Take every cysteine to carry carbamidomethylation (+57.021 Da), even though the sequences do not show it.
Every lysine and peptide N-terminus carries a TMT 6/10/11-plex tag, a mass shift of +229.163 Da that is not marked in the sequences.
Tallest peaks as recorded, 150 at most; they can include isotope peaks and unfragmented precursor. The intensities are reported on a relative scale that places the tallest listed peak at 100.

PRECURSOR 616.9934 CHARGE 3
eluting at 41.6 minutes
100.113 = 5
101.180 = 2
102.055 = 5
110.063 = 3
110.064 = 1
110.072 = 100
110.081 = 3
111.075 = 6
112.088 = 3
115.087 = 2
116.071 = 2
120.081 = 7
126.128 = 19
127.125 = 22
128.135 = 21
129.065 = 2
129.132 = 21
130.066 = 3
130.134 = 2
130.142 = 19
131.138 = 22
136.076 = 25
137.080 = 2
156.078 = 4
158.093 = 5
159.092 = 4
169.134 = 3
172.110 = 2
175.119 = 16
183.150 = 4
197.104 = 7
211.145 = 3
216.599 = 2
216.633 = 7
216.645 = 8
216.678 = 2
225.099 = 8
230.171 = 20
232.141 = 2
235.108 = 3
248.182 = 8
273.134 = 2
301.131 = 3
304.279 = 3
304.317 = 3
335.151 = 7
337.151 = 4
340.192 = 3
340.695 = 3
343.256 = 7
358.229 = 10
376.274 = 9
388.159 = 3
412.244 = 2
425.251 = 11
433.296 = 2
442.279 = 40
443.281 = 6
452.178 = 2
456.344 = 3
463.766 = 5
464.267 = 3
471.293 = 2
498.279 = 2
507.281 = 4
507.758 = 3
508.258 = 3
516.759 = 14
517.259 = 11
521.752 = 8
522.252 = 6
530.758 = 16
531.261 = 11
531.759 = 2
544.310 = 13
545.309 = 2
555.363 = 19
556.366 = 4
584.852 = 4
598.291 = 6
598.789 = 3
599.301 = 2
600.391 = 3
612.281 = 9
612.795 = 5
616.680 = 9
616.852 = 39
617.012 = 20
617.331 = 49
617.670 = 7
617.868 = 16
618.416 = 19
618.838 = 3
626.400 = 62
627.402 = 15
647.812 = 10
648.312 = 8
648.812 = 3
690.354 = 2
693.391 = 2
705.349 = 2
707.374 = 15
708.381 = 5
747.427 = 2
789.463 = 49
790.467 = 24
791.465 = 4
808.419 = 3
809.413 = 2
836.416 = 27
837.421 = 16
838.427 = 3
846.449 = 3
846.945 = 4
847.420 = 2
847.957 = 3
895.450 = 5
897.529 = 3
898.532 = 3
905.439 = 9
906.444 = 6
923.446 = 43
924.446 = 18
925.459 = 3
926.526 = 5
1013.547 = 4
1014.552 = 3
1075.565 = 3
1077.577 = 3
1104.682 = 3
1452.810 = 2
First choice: QWYESHYALPLGR
Confidence: very strong, 99%
Mass error: +3.4 ppm
Bond coverage: 11 of 12
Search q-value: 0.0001
Peak annotations: imm(H) = 110.072 | y6 = 626.400 | y7 = 789.463 | b5 = 923.446 | y4 = 442.279 | b4 = 836.416 | imm(Y) = 136.076 | y7 isotope = 790.467 | tag reporter = 131.138 | tag reporter = 127.125 | tag reporter = 129.132 | tag reporter = 128.135 | tag ion = 230.171 | tag reporter = 130.142 | y5 = 555.363 | tag reporter = 126.128 | b5 isotope = 924.446 | y1 = 175.119 | b6(2+) = 530.758 | b4 isotope = 837.421 | y6 isotope = 627.402 | b3 = 707.374 | b2 = 544.310 | y4-NH3 = 425.251 | b6(2+) isotope = 531.261 | b1 = 358.229 | b8(2+) = 647.812 | b5-H2O = 905.439 | b6-H2O(2+) = 521.752 | int(SH) = 225.099 | b8(2+) isotope = 648.312 | int(SH-CO) = 197.104 | b5-H2O isotope = 906.444 | b6-H2O(2+) isotope = 522.252 | imm(H) isotope = 111.075 | y4 isotope = 443.281 | y8 = 926.526 | b3 isotope = 708.381 | y8(2+) = 463.766 | y1-NH3 = 158.093 | imm(E) = 102.055 | a5 = 895.450 | int(LP-CO) = 183.150 | y7 2nd isotope = 791.465 | y5 isotope = 556.366 | y9 = 1013.547 | imm(W) = 159.092 | y9(2+) = 507.281 | int(YA) = 235.108 | b8(2+) 2nd isotope = 648.812 | y8(2+) isotope = 464.267 | y9 isotope = 1014.552 | int(HY) = 301.131 | b4 2nd isotope = 838.427 | a4 = 808.419 | int(SHY) = 388.159 | int(LP) = 211.145 | imm(R-NH3) = 112.088 | int(HY-CO) = 273.134 | b6(2+) 2nd isotope = 531.759 | y2 = 232.141 | imm(Y) isotope = 137.080 | b3-NH3 = 690.354 | b2 isotope = 545.309 | b11(2+) = 809.413 | y9-H2O(2+) = 498.279 | tag reporter = 130.134

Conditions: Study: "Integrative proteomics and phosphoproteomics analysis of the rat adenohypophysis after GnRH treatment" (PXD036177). Sample species: Rattus norvegicus. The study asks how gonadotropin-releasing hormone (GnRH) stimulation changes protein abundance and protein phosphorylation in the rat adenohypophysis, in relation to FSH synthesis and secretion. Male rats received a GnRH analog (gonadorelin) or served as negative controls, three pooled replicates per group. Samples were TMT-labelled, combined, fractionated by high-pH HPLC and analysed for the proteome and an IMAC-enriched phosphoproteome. Sample details: material: adenohypophysis; multiplexed conditions: negative control and GnRH (gonadorelin) treated. Digestion: trypsin. Spectra were recorded on Q Exactive HF using HCD fragmentation.